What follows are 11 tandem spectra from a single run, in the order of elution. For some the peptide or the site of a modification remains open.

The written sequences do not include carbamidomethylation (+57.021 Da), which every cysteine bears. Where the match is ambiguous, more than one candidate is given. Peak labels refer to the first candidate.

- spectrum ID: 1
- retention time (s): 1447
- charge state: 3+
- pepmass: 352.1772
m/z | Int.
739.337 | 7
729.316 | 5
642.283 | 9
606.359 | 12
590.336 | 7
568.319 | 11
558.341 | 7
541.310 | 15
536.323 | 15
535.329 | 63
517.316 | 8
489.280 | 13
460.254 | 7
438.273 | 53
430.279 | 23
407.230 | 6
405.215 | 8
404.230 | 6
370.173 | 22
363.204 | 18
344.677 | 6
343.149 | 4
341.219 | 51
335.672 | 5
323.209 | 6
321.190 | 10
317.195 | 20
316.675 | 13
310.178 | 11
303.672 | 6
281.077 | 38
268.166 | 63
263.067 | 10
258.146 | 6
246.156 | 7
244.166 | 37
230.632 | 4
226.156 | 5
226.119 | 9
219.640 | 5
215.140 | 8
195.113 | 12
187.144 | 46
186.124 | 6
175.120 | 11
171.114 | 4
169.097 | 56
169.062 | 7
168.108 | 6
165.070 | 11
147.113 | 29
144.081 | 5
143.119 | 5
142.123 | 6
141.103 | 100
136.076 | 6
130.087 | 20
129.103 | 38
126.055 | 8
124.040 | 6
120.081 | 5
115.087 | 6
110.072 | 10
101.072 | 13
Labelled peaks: y(1) at 147.113, y(5) at 642.283, y(6) at 739.337, y(6)^2+ at 370.173, b(2) at 215.140, y(1)-H2O at 129.103, y(1)-NH3 at 130.087, y(2)-NH3 at 258.146, a(2) at 187.144, imm. Q at 101.072, imm. H at 110.072
Likeliest peptide: TLTPDDHQK - medium, 70%; else another sequence or form - very low, 30%

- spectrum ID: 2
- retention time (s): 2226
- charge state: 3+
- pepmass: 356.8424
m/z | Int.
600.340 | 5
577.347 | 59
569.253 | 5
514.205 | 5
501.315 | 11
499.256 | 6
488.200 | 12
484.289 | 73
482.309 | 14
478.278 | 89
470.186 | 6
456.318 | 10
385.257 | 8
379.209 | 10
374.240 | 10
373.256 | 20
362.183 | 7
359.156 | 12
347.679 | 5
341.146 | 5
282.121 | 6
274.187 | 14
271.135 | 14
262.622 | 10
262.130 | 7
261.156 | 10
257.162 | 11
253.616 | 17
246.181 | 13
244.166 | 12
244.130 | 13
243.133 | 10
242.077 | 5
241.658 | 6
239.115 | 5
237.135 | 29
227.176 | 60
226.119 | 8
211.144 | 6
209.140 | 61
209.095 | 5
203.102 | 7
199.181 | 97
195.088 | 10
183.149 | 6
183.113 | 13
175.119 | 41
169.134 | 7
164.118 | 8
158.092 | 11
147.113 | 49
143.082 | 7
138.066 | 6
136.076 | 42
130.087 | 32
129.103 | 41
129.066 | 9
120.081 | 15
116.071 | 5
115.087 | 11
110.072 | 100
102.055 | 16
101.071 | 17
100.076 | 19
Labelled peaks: no ion series assigned
Likeliest peptide: unknown

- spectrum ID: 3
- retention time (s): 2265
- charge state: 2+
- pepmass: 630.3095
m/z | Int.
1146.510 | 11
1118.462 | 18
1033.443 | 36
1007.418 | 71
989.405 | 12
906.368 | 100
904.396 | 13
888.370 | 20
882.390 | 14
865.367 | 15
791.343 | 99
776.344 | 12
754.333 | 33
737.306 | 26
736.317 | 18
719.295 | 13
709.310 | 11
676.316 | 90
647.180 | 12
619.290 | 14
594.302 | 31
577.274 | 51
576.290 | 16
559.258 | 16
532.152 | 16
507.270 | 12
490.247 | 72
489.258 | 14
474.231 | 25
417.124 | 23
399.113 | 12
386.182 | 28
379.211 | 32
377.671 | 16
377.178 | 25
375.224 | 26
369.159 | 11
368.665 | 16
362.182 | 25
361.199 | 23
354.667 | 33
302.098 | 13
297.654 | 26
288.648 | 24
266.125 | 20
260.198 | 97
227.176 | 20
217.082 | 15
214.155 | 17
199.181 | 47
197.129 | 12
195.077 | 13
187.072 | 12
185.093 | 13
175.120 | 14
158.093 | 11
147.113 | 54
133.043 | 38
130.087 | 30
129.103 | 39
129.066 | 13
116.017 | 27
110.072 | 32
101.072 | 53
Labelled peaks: y(1) at 147.113, y(6) at 776.344, y(7) at 904.396, y(8) at 1033.443, b(2) at 227.176, y(1)-H2O at 129.103, y(1)-NH3 at 130.087, a(2) at 199.181, imm. Q at 101.072
Likeliest peptide: LLEQEQNEEK - fairly high, 90%
PTMs: none
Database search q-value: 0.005
Order not shown by the fragments: E5-E9
Probable co-eluting peptide: QLHQSCQTDDGEDDLK (3+), giving y(2) at 260.198, y(3) at 375.224, b(3) at 379.211, y(4) at 490.247, b(4) at 507.270, b(5) at 594.302, y(5) at 619.290, y(6) at 676.316, b(6) at 754.333, y(7) at 791.343, b(7) at 882.390, y(8) at 906.368, y(9) at 1007.418

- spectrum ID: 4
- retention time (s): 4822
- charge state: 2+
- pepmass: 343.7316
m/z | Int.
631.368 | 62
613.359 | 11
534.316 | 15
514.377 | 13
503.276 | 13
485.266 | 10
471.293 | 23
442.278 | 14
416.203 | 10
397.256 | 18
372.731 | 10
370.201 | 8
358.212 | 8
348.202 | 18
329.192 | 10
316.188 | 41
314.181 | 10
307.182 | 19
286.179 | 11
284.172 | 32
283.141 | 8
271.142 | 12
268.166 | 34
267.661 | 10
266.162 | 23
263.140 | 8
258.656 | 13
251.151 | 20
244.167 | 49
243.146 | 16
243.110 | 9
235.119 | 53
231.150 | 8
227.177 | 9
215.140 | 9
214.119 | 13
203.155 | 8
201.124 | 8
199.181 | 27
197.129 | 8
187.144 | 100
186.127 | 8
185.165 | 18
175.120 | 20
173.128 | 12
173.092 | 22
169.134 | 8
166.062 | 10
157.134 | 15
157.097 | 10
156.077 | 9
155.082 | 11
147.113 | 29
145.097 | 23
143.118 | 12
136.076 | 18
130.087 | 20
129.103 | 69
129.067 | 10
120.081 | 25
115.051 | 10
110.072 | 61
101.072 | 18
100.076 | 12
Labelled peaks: no ion series assigned
Likeliest peptide: not identified

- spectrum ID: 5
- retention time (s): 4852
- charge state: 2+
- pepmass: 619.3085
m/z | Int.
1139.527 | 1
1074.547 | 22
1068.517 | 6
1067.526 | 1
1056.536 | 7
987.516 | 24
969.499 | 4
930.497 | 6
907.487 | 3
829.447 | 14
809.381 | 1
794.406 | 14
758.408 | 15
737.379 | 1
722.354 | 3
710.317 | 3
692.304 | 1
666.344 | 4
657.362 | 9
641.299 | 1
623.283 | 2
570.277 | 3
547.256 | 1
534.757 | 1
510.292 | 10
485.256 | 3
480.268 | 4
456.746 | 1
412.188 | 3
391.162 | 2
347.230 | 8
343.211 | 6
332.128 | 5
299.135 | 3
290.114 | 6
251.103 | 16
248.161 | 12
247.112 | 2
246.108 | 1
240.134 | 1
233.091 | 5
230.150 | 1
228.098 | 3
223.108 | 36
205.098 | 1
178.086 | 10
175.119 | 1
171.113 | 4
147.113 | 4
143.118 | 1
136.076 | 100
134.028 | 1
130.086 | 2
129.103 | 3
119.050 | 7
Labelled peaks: no ion series assigned
Likeliest peptide: no peptide assigned

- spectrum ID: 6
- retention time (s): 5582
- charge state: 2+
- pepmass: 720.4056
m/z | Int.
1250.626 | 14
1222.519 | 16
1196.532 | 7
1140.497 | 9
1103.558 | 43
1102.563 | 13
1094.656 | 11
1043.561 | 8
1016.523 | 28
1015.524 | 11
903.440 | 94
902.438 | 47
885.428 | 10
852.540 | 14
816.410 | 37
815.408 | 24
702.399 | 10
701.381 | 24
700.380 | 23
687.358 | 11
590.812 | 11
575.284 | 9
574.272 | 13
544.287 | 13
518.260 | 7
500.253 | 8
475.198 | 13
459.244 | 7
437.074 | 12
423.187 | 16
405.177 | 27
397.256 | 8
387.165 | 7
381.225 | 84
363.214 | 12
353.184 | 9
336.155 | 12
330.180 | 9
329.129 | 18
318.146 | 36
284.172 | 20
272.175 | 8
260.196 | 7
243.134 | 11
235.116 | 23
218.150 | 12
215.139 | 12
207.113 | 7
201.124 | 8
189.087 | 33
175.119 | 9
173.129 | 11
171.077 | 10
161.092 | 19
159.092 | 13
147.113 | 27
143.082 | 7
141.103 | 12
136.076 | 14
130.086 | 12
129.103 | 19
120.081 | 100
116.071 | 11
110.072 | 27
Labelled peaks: no ion series assigned
Likeliest peptide: not identified

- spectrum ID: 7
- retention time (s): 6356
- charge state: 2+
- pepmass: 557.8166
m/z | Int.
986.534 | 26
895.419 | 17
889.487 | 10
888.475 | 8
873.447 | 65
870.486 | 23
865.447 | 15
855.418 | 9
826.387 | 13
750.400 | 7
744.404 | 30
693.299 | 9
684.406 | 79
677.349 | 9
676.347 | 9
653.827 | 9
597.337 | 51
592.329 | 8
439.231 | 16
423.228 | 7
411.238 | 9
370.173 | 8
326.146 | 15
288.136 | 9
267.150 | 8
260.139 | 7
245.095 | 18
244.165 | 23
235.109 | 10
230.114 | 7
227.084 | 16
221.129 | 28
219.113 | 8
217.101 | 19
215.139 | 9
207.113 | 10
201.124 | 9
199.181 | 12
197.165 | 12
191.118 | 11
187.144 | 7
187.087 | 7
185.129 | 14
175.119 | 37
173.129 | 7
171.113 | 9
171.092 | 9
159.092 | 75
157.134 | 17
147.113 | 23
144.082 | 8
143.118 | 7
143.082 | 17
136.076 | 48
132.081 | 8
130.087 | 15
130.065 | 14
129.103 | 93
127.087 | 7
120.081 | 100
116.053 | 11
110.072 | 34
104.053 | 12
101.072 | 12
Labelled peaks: y(1) at 175.119, y(5) at 597.337, y(6) at 744.404, y(7) at 873.447, y(8) at 986.534, y(3)-NH3 at 370.173, imm. F at 120.081
Likeliest peptide: KIEFPLPDR - fairly high, 95%
PTMs: none
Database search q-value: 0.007
Order not shown by the fragments: P5-D8

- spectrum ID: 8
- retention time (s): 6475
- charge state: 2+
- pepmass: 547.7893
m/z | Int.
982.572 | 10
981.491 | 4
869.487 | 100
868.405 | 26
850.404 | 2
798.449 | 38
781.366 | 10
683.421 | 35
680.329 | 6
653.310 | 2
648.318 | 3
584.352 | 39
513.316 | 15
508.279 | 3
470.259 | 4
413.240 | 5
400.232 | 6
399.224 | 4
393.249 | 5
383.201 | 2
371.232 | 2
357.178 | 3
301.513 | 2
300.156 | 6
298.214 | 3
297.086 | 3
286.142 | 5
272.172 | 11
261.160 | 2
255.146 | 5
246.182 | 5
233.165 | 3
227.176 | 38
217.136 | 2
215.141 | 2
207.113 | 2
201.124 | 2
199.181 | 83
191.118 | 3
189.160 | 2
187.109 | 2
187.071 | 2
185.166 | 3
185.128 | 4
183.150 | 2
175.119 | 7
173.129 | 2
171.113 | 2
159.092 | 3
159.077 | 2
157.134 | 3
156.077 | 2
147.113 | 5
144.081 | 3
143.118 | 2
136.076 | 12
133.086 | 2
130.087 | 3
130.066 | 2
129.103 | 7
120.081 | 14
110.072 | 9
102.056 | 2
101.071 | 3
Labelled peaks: no ion series assigned
Likeliest peptide: not identified

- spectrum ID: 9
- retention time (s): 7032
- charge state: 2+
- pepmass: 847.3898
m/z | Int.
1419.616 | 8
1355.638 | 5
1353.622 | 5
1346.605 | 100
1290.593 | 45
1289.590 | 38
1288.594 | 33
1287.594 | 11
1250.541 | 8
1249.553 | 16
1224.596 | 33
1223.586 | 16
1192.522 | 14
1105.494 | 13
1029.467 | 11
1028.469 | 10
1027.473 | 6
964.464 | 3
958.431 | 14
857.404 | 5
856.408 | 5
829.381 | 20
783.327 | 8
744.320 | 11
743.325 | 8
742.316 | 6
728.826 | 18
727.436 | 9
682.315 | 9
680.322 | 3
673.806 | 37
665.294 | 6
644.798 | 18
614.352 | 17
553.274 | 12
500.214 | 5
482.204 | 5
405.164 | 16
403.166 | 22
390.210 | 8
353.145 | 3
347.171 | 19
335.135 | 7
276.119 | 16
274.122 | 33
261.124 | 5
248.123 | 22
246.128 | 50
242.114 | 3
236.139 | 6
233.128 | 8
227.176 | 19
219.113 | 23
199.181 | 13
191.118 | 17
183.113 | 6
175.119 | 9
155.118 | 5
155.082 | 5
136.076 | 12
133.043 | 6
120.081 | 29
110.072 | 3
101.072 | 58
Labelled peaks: no ion series assigned
Likeliest peptide: no peptide assigned

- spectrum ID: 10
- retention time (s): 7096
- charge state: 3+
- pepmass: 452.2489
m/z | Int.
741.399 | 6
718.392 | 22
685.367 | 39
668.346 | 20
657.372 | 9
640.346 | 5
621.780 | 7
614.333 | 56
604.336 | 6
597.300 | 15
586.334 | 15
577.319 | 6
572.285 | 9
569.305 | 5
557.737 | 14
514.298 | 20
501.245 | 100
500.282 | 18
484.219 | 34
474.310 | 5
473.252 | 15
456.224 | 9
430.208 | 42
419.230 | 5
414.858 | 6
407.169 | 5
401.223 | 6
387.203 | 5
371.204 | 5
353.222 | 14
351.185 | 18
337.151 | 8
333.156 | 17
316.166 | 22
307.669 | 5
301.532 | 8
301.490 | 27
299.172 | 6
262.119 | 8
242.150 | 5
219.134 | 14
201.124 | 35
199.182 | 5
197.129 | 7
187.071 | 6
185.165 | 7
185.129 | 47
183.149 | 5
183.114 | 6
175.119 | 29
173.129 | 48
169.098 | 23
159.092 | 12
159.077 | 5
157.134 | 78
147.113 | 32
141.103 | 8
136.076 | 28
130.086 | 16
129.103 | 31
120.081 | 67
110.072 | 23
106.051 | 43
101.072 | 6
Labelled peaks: no ion series assigned
Likeliest peptide: unassigned

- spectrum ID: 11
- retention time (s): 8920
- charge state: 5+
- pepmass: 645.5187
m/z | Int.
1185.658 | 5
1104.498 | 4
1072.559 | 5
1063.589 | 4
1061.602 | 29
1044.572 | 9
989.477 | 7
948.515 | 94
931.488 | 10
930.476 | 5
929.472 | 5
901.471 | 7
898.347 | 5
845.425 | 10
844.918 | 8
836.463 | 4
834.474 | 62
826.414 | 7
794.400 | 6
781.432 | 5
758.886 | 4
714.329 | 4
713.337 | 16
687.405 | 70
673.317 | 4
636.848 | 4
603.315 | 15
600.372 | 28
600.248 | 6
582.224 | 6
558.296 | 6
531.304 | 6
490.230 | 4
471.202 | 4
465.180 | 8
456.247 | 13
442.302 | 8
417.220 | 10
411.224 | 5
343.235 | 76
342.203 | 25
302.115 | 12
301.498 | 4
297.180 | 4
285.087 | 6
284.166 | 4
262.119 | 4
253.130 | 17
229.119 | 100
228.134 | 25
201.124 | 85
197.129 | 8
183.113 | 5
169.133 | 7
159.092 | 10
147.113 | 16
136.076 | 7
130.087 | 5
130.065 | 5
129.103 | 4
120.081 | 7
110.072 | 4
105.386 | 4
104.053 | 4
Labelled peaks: y(1) at 147.113, y(2) at 284.166, y(6) at 781.432, y(13)^2+ at 758.886, y(14)^2+ at 794.400, y(15)^2+ at 844.918, y(16)^2+ at 901.471, b(6) at 582.224, b(9) at 898.347, y(1)-H2O at 129.103, y(1)-NH3 at 130.087, imm. M at 104.053, imm. H at 110.072, imm. W at 159.092, y(15)^2+ M+1 at 845.425
Likeliest peptide: GSHNDAMGQLQSPVLTADDAPHSLPTWLHK - fairly high, 90%
PTMs: none
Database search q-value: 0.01
Order not shown by the fragments: G1-A6, M7-Q9, L10-V14, D18-L24, P25-L28
Probable co-eluting peptide: DLLNFSGTVPVK (2+), giving b(2) at 229.119, b(3) at 342.203, y(3) at 343.235, y(4) at 442.302, b(4) at 456.247, y(6) at 600.372, b(5) at 603.315, y(7) at 687.405, y(8) at 834.474, y(9) at 948.515, y(10) at 1061.602

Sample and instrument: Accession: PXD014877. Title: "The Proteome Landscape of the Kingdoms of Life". Sample conditions: organism: Gallus gallus; fraction: high-pH fraction 7. Proteolysis: trypsin. The mass spectrometer used was Q Exactive, with HCD as the fragmentation method.